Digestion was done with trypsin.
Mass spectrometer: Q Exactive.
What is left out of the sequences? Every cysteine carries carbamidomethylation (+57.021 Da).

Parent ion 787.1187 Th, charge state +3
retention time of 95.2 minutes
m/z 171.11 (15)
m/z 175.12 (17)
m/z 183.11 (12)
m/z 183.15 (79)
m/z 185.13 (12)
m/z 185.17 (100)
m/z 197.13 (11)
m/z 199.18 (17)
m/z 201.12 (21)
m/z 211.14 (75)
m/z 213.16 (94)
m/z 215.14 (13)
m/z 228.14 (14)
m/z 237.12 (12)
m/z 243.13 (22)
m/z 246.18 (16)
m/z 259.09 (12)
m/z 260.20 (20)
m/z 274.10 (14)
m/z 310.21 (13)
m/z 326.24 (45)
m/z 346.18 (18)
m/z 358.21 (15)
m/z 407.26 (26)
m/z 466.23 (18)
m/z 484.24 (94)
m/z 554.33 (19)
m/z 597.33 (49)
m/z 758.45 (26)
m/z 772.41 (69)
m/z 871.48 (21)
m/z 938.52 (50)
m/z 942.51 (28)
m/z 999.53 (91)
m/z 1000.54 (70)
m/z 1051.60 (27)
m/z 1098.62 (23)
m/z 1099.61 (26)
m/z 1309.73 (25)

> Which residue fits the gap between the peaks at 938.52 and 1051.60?
Measured gap 113.08 versus residue mass 113.08: a match to leucine or isoleucine (L/I).

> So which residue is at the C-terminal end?
Lysine (K)

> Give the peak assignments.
{"y2": 260.20, "y3": 407.26, "y4": 554.33, "y6": 772.41, "y7": 871.48, "y8": 942.51, "y9": 999.53, "b2": 213.16, "b3": 326.24, "b9": 938.52, "b10": 1051.60, "a2": 185.17, "int(AV)": 171.11, "int(PL-CO)": 183.15, "int(LT-H2O)": 197.13, "int(PL)": 211.14, "int(LT)": 215.14, "int(VGA)": 228.14, "int(LE)": 243.13, "int(PIV)": 310.21, "int(PLTGD)": 484.24, "int(PLTGDL)": 597.33}

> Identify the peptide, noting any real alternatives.
1. VILEPLTGDLPIVGAVSMFFIK, almost certain

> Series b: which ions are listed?
b2, b3, b9 and b10.

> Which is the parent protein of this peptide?
Extended synaptotagmin-1 (Esyt1, Q3U7R1), residues 235 to 256.